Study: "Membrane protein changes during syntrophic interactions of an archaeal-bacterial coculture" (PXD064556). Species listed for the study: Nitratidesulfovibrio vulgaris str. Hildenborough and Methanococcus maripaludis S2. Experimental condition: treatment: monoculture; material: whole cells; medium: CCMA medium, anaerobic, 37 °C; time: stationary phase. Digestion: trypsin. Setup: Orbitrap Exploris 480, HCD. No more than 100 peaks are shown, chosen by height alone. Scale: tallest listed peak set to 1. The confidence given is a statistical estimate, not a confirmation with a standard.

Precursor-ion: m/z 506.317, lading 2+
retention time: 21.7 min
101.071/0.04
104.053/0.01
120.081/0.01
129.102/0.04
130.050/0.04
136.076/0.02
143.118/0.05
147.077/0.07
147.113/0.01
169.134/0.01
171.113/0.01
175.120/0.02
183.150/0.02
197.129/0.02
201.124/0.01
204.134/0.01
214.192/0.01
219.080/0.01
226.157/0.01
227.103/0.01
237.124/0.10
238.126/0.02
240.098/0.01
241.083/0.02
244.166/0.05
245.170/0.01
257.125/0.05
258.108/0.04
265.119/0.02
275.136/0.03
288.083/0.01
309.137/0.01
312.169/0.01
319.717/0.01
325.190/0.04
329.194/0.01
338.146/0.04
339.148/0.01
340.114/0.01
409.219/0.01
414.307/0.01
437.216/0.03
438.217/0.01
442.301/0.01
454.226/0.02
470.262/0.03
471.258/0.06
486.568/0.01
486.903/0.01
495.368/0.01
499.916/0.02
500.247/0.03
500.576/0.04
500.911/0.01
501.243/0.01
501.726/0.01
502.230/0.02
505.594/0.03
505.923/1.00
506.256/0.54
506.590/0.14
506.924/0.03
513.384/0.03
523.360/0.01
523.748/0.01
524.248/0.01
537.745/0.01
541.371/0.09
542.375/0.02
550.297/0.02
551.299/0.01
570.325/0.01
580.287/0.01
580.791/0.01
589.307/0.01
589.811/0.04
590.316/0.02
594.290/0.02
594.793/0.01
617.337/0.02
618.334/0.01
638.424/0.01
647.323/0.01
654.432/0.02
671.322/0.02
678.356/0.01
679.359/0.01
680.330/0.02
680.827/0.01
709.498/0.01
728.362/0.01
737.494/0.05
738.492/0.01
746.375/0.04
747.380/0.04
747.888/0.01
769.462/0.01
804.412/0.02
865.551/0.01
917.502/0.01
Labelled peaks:
- imm Q, 101.07
- y_1-NH3, 130.05
- y_1, 147.08
- a_2, 214.19
- y_2-H2O, 257.13
- y_2-NH3, 258.11
- y_2, 275.14
- b_6 2+, 319.72
- internal-PVQ, 325.19
- a_4, 414.31
- b_4, 442.30
- y_4-NH3, 454.23
- y_4, 471.26
- b_5-H2O, 523.36
- b_5, 541.37
- b_5 isotope, 542.38
- y_5, 570.33
- b_6, 638.42
- a_7, 709.50
- b_7, 737.49
- b_7 isotope, 738.49
- b_8, 865.55
Likeliest peptide: KISIVPVQQ (very strong)
Modified residues: none
Elemental formula: C46H82N12O13
Matched intensity: 17%
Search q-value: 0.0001
Taxon: Methanococcus maripaludis
Order taken from the database: K1-I4